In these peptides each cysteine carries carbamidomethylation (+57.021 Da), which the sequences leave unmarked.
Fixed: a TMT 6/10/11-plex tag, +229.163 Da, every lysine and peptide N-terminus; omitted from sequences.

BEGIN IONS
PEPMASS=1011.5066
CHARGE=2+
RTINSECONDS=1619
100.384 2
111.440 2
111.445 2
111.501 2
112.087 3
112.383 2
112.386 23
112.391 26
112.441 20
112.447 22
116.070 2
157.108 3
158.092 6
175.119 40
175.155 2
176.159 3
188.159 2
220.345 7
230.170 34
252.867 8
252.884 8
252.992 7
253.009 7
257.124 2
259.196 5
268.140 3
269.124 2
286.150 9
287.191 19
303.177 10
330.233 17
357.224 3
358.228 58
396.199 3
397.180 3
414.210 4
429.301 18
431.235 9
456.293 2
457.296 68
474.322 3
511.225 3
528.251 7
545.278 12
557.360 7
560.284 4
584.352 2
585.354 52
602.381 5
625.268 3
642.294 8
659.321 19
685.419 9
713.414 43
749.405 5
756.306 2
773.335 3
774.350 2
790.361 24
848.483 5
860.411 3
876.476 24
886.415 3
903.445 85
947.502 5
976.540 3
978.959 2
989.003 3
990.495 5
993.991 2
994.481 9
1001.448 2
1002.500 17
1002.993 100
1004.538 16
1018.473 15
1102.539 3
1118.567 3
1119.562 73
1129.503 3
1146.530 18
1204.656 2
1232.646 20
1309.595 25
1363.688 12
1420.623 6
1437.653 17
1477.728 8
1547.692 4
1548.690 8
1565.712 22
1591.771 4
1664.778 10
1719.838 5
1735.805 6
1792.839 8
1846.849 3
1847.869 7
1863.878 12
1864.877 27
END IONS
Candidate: GAVQQYQDIMNNQQR (prob. 99%)
Theoretical neutral mass: 2020.9952 Da; Error: +1.7 ppm; Explained intensity: 78%; Cleavages seen: 14 of 14; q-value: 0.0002; Order not fixed by the main ion series: none
Labelled peaks:
ion	m/z
y1 +R	175.119
y2 +Q	303.177
y3 +Q	431.235
y4 +N	545.278
y5 +N	659.321
y6 +M	790.361
y7 +I	903.445
y8 +D	1018.473
y9 +Q	1146.530
y10 +Y	1309.595
y11 +Q	1437.653
y12 +Q	1565.712
y13 +V	1664.778
y14 +A	1735.805
b1 +G	287.191
b2 +A	358.228
b3 +V	457.296
b4 +Q	585.354
b5 +Q	713.414
b6 +Y	876.476
b7 +Q	1004.538
b8 +D	1119.562
b9 +I	1232.646
b10 +M	1363.688
b11 +N	1477.728
b12 +N	1591.771
b13 +Q	1719.838
y1-H2O	157.108
y1-NH3	158.092
y2-NH3	286.150
y3-NH3	414.210
y4-NH3	528.251
y5-NH3	642.294
y6-NH3	773.335
y7-NH3	886.415
y8-NH3	1001.448
y9-NH3	1129.503
y11-NH3	1420.623
y12-H2O	1547.692
y12-NH3	1548.690
y12-H2O 2+	774.350
b8-NH3	1102.539
a1	259.196
a2	330.233
a3	429.301
a4	557.360
a5	685.419
a6	848.483
a7	976.540
a9	1204.656
prec-H2O 2+	1002.500
prec-NH3 2+	1002.993
int QQ	257.124
imm(R-NH3)	112.087
whole tag	230.170

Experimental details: Source organism: Oceanidesulfovibrio marinus. Conditions of this sample: run type: fraction series; strain: CS1; material: cells. Digested with trypsin. Spectra from Q Exactive Plus, fragmentation method HCD.